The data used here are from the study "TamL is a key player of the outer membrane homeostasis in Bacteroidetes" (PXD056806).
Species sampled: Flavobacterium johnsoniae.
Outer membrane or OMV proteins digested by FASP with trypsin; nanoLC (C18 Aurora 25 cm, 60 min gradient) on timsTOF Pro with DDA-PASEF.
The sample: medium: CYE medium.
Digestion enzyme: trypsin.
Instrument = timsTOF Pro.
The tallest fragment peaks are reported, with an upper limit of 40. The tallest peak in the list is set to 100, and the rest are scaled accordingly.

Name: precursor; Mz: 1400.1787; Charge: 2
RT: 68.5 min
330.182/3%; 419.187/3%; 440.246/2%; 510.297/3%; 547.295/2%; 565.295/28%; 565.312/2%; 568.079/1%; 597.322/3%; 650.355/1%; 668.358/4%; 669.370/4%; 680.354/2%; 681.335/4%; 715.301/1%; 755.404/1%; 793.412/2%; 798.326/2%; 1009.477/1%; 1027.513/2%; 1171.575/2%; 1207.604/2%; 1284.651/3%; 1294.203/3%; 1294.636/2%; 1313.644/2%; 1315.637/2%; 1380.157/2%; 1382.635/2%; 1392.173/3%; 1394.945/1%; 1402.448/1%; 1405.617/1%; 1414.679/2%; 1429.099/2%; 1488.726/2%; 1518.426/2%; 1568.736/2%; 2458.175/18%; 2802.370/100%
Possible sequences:
- IVEPASASGNTSGLTTGTFTNLDPGTYK (0.90)
Elemental formula: C121H191N31O45; Intensity explained: 33%; Cleavages seen: 12 of 27; Protein: SprB (sprB, A1E5U5); Species: Flavobacterium johnsoniae
What each peak is: {"510.297": "b5", "547.295": "y5-18", "565.295": "y5", "597.322": "b6", "650.355": "b7-18", "668.358": "b7", "755.404": "b8", "793.412": "y7", "1009.477": "b11-18", "1027.513": "b11", "1171.575": "b13", "1284.651": "b14", "1313.644": "y12", "1414.679": "y13", "2458.175": "y25"}